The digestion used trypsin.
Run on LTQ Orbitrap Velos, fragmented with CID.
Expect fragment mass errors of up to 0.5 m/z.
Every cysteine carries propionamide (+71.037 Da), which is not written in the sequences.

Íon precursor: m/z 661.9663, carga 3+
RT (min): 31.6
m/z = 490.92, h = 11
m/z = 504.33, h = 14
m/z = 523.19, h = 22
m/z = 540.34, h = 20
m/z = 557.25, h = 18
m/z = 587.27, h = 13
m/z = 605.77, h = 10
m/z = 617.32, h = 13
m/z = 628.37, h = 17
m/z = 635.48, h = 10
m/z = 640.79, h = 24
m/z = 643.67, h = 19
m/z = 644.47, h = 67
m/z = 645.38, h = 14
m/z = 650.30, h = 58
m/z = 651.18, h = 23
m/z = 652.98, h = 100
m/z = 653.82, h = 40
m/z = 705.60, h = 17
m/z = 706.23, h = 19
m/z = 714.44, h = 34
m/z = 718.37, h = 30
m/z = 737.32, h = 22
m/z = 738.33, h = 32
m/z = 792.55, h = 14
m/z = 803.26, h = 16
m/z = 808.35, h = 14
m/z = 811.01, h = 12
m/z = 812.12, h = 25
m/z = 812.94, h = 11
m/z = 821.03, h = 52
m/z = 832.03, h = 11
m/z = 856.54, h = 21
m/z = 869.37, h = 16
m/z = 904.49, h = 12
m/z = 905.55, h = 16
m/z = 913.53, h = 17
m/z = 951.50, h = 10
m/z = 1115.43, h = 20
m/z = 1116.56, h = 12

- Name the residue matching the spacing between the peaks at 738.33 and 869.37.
  Gap 131.04: methionine (M), residue mass 131.04.

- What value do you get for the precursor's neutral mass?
  1982.877 Da, calculated as (m/z − 1.00728) × 3.

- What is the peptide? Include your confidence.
  ASNAGGVATSGLEMSQNSM[+15.9949]R, probability 98%

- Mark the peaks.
  523.19: y4
738.33: y6
869.37: y7
714.44: y13++
792.55: y15++
821.03: y16++
856.54: y17++
913.53: y18++
557.25: b7
1115.43: b13
832.03: b18++
905.55: b19++
628.37: y11++ or b8
1116.56: b13 iso1

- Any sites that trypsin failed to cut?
  Zero missed sites.

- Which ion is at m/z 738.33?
  m/z: 738.33 | Ion: y6 | Description: the last 6 residues (SQNSMR), charge 1+

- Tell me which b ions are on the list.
  b7, b13, b18 and b19.

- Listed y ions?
  y4, y6, y7, y13, y15, y16, y17 and y18.